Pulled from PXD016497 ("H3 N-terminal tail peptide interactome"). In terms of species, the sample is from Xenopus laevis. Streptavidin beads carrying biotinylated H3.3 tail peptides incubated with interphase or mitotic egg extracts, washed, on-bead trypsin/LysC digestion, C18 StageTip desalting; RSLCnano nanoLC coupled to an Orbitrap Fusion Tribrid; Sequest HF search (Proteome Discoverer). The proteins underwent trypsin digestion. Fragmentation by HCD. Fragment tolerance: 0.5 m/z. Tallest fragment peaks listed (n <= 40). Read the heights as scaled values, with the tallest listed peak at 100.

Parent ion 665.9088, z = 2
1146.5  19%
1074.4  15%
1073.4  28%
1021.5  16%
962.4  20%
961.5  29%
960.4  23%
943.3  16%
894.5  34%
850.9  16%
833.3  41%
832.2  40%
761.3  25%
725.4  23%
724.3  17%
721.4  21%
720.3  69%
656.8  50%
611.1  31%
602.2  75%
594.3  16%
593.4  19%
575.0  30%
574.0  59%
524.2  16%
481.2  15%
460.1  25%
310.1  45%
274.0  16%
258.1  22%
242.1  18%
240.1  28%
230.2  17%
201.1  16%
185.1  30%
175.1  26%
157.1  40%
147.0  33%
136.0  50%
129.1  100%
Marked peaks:
ion	m/z
y1 +K	147.0
y2 +Y	310.1
y4 +TL	524.2
y6 +PV	720.3
y7 +L	833.3
y8 +K	961.5
y10 +GQ	1146.5
y10^2+	574.0
b2 +AI	185.1
b3 +G	242.1
b6 +QKL	611.1
b10	1021.5
y1-H2O	129.1
a2	157.1
b5-NH3 or y8^2+	481.2
parent-H2O^2+	656.8
imm Y	136.0
y6 iso1	721.4
y8 iso1	962.4
Candidates, best first: {"AIGQKLPVTLYK": "secure"}
Precursor error: +0.8 ppm; Matched intensity: 57%; Precursor neutral mass: 1329.803 Da; Order taken from the database: A1-I2, P7-V8, T9-L10